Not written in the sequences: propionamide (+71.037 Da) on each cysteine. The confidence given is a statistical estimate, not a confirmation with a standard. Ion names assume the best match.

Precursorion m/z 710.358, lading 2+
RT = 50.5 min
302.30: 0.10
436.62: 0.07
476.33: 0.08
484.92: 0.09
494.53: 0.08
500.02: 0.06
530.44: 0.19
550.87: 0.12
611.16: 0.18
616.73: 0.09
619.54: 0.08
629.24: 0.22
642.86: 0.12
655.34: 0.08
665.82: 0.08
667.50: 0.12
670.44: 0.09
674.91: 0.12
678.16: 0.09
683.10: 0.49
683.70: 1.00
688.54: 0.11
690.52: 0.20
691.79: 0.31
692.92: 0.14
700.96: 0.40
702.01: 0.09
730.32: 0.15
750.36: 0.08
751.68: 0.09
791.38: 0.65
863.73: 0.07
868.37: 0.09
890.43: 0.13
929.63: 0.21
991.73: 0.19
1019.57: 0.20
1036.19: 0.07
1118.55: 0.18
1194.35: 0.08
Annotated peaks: [(690.52, "y(6)+"), (791.38, "y(7)+ +T"), (890.43, "y(8)+ +V"), (1019.57, "y(9)+ +E"), (1118.55, "y(10)+ +V"), (302.30, "b(3)+ +TAE"), (530.44, "b(5)+ +VE"), (629.24, "b(6)+ +V"), (730.32, "b(7)+ +T"), (436.62, "y(8)-H2O++"), (550.87, "y(10)-H2O++"), (611.16, "b(6)-H2O+"), (700.96, "parent-H2O++")]
Top candidate: TAEVEVTPDMTVK (90%)
Chemical formula: C60H102N14O23S | Calculated monoisotopic mass: 1418.6963 Da | Share of listed intensity explained: 40% | Backbone bonds with an ion: 5 of 12 | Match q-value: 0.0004 | Measured neutral mass: 1418.701 Da | Residues whose order the peaks leave open: T1-E3, P8-K13

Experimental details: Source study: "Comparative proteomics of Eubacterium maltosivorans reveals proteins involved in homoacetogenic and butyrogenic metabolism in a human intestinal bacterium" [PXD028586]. Source organism: Eubacterium maltosivorans. Experimental condition: material: cells; time: late exponential phase. Peptides were produced with trypsin as the protease. Acquisition: CID on LTQ Orbitrap. Fragments were measured at unit resolution, so match them within 0.5 m/z.